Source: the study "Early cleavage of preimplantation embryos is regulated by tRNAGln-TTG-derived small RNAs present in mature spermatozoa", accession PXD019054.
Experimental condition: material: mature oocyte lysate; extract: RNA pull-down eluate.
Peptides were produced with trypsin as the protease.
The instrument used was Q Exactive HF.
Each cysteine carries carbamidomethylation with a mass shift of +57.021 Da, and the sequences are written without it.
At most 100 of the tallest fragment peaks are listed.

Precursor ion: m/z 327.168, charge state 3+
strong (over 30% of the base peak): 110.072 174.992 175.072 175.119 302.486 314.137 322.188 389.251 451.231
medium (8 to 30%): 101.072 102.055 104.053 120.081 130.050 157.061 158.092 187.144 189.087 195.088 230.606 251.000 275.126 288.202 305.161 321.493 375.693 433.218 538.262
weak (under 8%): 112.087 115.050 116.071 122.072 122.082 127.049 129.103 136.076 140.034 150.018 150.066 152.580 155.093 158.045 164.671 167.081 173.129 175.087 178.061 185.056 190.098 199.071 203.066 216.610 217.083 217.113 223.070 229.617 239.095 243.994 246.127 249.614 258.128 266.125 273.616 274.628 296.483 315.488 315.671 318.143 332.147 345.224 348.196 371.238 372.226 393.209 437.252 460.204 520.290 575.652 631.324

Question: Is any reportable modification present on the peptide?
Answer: No, nothing to report.

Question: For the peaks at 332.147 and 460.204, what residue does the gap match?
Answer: The gap amounts to 128.057; the matching residue is glutamine (Q) at residue mass 128.059.

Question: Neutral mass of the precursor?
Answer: Take the m/z, subtract 1.00728, multiply what remains by 3, and you get 978.482 Da.

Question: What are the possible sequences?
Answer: {"GHHQMTIR": "firm, 99%"}

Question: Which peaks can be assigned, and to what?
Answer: 175.12 [y1+]; 288.20 [y2+]; 389.25 [y3+]; 520.29 [y4+]; 393.21 [y6++]; 195.09 [b2+]; 332.15 [b3+]; 460.20 [b4+]; 230.61 [b4++]; 158.09 [y1-NH3+]; 371.24 [y3-H2O+]; 372.23 [y3-NH3+]; 631.32 [y5-NH3+]; 315.67 [y5-H2O++]; 314.14 [b3-H2O+]; 321.49 [prec-NH3+++]; 101.07 [imm. Q]; 104.05 [imm. M]; 110.07 [imm. H]; 112.09 [imm. R-NH3]

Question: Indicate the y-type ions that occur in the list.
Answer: y1, y2, y3, y4 and y6.